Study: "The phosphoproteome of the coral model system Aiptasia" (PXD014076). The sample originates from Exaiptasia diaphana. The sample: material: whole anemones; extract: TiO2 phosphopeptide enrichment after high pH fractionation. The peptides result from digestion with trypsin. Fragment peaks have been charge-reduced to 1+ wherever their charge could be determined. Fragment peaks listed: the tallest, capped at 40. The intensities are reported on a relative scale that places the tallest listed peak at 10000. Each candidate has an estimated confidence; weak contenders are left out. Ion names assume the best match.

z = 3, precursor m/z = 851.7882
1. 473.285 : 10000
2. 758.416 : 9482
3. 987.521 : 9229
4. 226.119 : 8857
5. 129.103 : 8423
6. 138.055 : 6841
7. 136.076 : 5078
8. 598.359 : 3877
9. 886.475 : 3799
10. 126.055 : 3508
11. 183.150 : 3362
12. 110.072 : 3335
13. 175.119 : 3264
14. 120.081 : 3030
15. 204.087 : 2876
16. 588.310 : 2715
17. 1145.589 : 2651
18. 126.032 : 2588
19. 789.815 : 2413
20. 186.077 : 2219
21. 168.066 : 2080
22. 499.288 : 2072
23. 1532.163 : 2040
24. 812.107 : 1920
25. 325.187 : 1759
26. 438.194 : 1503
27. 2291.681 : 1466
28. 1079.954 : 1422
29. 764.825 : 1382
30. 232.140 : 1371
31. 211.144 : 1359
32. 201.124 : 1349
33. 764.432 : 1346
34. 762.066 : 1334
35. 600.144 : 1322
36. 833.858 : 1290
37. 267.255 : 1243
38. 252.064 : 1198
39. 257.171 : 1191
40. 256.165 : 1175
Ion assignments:
mz,ion
175.119,y1+ +R
232.140,y2+ +G
473.285,y5+ +GLA
588.310,y6+ +D
758.416,y8+ +GL
886.475,y9+ +Q
987.521,y10+ +T
1145.589,y12+ +GT
499.288,b5+
598.359,b6+ +V
325.187,b3-H2O+
256.165,internal GVV
Interpretation: VDKGVVPLAGTLEEGTTQGLDGLAGR
Probability: 0.90
Elemental formula: C109H185N31O39
Bond coverage: 10 of 25
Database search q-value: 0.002
Stretches of unproven order: V1-V5, P7-E14, G15-T16, G19-L20, G22-A24